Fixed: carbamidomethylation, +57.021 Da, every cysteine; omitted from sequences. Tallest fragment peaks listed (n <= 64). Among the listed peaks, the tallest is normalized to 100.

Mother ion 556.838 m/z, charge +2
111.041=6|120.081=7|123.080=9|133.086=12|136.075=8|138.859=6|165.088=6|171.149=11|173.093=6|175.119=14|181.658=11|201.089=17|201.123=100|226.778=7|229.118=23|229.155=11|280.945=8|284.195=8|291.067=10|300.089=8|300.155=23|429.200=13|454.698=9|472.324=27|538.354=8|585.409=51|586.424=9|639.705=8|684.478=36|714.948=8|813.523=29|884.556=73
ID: DIAEVIALLR
Match probability: 99%
Share of listed intensity explained: 72% | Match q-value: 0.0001 | Species: Mycobacterium tuberculosis | Measured neutral mass: 1111.661 Da | Order not shown by the fragments: D1-I2, A7-L9
Ions assigned:
mz,ion
175.119,y1 +R
472.324,y4 +ALL
585.409,y5 +I
684.478,y6 +V
813.523,y7 +E
884.556,y8 +A
229.118,b2 +DI
300.155,b3 +A
429.200,b4 +E
201.123,a2
173.093,internal-AE-CO
201.089,internal-AE
284.195,internal-VIA

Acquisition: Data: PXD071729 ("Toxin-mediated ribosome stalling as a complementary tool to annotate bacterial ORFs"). The sample was prepared from Mycobacterium tuberculosis H37Rv. Cultures induced with anhydrotetracycline 36 h, labelled with azidohomoalanine 12 h; newly synthesized proteins captured on alkyne click-chemistry resin, on-column trypsin digestion; label-free LC-MS/MS on Orbitrap Eclipse. Digested with trypsin. The measurements were made on Orbitrap Eclipse.